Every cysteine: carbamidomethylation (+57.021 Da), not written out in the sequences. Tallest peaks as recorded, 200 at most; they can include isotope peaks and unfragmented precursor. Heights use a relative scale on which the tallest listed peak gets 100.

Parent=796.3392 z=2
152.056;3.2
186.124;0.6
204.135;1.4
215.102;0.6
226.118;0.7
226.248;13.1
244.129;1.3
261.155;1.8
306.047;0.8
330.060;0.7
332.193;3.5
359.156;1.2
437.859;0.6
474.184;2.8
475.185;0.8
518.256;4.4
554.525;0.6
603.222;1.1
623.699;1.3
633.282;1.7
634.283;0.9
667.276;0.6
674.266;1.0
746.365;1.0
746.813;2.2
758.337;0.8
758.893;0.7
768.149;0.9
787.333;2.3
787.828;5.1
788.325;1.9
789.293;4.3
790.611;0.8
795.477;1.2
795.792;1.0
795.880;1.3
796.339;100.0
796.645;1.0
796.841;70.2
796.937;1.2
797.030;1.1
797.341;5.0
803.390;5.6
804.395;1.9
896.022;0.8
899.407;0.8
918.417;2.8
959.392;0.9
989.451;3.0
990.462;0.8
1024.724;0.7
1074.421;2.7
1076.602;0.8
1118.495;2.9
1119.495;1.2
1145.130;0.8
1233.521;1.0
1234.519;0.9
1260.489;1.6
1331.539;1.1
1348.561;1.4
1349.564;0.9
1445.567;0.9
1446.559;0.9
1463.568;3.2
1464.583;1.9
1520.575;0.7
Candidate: KDDDEADGLDGEAGGK, probability 99%
Modified residues: none
Formula: C62H98N18O31
Calculated monoisotopic mass: 1590.6645 Da
Mass error: -0.4 ppm
Intensity explained: 86%
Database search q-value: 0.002
Species: Arabidopsis thaliana
Neutral mass: 1590.664 Da
Cleavage: one end was not made by the enzyme
Assignments:
796.339 prec²⁺
796.841 prec²⁺ isotope
803.390 y9
787.828 prec-NH3²⁺
797.341 prec²⁺ 2nd isotope
518.256 y6
789.293 b7
332.193 y4
1463.568 y15
989.451 y11
1118.495 y12
474.184 b4
918.417 y10
1074.421 b10
787.333 prec-H2O²⁺
1464.583 y15 isotope
804.395 y9 isotope
788.325 prec-NH3²⁺ isotope
261.155 y3
633.282 y7
1260.489 b12
204.135 y2
1348.561 y14
244.129 b2
359.156 b3
1119.495 y12 isotope
603.222 b5
746.365 y8
1233.521 y13
674.266 b6
634.283 y7 isotope
1349.564 y14 isotope
959.392 b9
1445.567 b15
1234.519 y13 isotope
1446.559 b15 isotope
475.185 b4 isotope
990.462 y11 isotope
226.118 b2-H2O
186.124 y2-H2O

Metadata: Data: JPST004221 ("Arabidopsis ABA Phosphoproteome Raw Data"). Sample source (organism): Arabidopsis thaliana. Sample details: strain: Col-0; genotype: wild type; material: shoot; treatment: abscisic acid (ABA); dose: 50 µM; time: 90 min; extract: phosphopeptide enrichment (HAMMOC). Digestion: trypsin. The measurements used Q Exactive as the mass spectrometer and HCD for fragmentation.